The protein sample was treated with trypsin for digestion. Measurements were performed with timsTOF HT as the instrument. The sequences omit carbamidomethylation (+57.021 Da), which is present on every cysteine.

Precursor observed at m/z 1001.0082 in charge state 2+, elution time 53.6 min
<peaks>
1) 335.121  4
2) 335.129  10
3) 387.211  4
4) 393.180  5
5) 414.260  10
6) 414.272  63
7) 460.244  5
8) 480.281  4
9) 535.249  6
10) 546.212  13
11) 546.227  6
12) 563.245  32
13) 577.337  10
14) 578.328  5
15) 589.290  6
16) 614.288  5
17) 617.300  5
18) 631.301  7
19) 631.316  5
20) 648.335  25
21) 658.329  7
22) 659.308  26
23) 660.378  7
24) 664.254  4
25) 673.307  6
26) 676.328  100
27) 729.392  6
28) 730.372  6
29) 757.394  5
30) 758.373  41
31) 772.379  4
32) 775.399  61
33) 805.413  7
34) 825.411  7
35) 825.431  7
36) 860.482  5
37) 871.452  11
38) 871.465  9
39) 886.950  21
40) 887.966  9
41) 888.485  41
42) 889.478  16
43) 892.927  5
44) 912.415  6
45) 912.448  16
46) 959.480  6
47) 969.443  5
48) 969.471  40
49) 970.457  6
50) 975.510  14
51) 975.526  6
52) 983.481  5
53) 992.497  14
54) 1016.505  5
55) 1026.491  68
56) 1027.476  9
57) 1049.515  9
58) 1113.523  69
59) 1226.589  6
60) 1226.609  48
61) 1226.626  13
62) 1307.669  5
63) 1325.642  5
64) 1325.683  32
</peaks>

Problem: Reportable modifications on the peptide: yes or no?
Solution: Yes, as follows: oxidation on M14.

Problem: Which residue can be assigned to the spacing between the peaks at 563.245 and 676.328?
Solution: Here the gap is 113.083, a match for leucine or isoleucine (L/I) with its residue mass of 113.084.

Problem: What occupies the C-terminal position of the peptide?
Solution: K (lysine).

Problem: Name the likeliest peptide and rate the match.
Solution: DLYGNIVLSGGSTM(ox)YPGLK - 99%

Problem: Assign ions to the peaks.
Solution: 676.33: b6 | 1113.52: y11 | 1026.49: y10 | 414.27: y4 | 775.40: b7 | 1226.61: y12 | 758.37: b7-NH3 | 888.49: b8 | 969.47: y9 | 1325.68: y13 | 563.25: b5 | 659.31: b6-NH3 | 648.34: a6 | 886.95: y17²⁺ | 912.45: y8 | 992.50: p-NH3²⁺ | 975.51: b9 | 546.21: b5-NH3 | 871.45: b8-NH3 | 577.34: y5 | 805.41: y16²⁺ | 658.33: b6-H2O | 825.41: y7 | 535.25: a5 | 757.39: b7-H2O | 860.48: a8 | 1307.67: y13-H2O

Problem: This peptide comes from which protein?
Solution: Actin, cytoplasmic 2 (NEF87_003313, A0ABY6HUK8), residues 295 to 313.

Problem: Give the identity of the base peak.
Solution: At m/z 676.328: b6, corresponding to the first 6 residues (DLYGNI), charge 1+.

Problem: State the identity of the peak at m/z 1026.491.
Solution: m/z 1026.491 is y10: the last 10 residues (GGSTMYPGLK), charge 1+.

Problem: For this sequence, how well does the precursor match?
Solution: Calc. m/z 1001.0035, error +4.7 ppm.